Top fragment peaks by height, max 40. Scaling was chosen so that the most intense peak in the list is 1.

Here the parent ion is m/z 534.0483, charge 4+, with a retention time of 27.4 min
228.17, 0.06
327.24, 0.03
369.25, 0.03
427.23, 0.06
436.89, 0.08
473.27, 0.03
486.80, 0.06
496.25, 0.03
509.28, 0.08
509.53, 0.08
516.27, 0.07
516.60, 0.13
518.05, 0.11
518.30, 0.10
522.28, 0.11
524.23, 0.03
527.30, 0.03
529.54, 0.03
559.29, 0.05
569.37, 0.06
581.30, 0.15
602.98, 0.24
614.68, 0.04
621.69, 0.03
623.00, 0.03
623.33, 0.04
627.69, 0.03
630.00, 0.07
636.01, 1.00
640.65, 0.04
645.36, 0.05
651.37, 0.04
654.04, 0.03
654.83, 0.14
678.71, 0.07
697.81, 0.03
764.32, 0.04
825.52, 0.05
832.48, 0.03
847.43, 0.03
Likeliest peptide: VKVLEQKFGIVKGTM[+15.9949]TTTH
Conf.: 0.98
Molecular formula: C95H161N25O28S; Theoretical neutral mass: 2132.1664 Da; Precursor error: -1.1 ppm; Explained intensity: 74%; Cleavages seen: 9 of 18; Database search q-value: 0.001; From protein: Glyceraldehyde-3-phosphate dehydrogenase A, chloroplastic (GAPA, P50362); Species: Chlamydomonas reinhardtii; Cleavage: one end was not made by the enzyme; Stretches of unproven order: Q6-K7, G9-I10, V11-K12, G13-H19
Peaks accounted for: b2 = 228.17, b3 = 327.24, y12(3+) = 436.89, b8(2+) = 486.80, y9(2+) = 496.25, y18(4+) = 509.28, y18(4+) 13C = 509.53, precursor-CH4SO(4+) = 518.05, precursor-CH4SO(4+) 13C = 518.30, y14(3+) = 522.28, precursor-H2O(4+) = 529.54, b5 = 569.37, y11(2+) = 581.30, y16(3+) = 602.98, y17(3+) = 636.01, y12(2+) = 654.83, y18(3+) = 678.71, y7 = 764.32, b7 = 825.52, y15(2+) = 847.43

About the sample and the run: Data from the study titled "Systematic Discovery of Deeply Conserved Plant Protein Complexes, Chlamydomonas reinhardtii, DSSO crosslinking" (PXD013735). Species sampled: Chlamydomonas reinhardtii. Experimental condition: run type: fraction series; strain: UTEX 90; material: whole-cell native extract; treatment: DSSO crosslinking (0.5 mM, 1 hour); extract: size exclusion chromatography fraction of native extract; fraction: SEC fraction 19. Protein cleavage by chymotrypsin. Note that the data were acquired on Orbitrap Fusion Lumos with CID fragmentation.